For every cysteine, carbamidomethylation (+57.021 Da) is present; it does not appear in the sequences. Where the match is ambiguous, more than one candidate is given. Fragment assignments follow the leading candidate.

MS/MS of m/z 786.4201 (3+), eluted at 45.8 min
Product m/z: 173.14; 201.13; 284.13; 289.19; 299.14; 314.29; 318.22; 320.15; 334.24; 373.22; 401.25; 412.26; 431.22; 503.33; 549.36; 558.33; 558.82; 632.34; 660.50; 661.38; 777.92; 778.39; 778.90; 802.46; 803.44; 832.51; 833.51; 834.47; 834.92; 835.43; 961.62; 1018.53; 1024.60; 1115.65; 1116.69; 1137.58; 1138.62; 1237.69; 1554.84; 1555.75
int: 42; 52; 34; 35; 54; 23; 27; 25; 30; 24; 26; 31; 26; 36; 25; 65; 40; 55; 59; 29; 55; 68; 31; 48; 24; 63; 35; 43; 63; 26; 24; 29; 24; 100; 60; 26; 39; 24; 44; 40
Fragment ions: y11 at 1115.65; y11^2 at 558.33; y8 at 832.51; y11 iso1 at 1116.69; y6 at 660.50; b2 at 201.13; a2 at 173.14; y8 iso1 at 833.51; y6 iso1 at 661.38; y10 at 1018.53; b4 at 401.25; y11-H2O^2 at 549.36; y9 at 961.62; a4 at 373.22; b3 at 314.29
Peptide call: SILSPADFPSLNPGETASVSVLR
Probability correct: 90%
Close rivals: none in contention
PTMs: none; Calculated monoisotopic mass: 2356.2274 Da; From protein: Peptidase M50 (Nmar_0107, A9A146); Position in protein: 254-276; Observed mass: 2356.238 Da

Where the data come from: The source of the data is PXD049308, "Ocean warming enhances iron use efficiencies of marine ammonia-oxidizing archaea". Derived from Nitrosopumilus maritimus SCM1. Sample conditions: strain: SCM1; material: whole cells; medium: trace metal clean medium with 1 mM ammonia. The digest was prepared with trypsin. Which instrument? Orbitrap Fusion. Expect fragment mass errors of up to 0.5 m/z.